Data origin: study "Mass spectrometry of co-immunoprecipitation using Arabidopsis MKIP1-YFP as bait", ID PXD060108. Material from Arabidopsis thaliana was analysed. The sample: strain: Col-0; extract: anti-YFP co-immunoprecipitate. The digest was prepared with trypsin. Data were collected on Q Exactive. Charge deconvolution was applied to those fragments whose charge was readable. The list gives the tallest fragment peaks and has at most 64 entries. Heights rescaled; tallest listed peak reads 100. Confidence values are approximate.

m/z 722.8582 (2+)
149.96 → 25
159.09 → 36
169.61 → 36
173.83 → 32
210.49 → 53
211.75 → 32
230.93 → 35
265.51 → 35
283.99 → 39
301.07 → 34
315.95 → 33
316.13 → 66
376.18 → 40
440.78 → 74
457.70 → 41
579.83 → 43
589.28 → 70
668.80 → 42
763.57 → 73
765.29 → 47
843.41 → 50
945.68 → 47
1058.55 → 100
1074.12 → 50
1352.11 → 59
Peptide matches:
1. WEAPLIDNPDFK (60%)
Observed mass: 1443.702 Da
Fragment assignments:
- 159.09: Imm-W
- 316.13: b2
- 1058.55: y9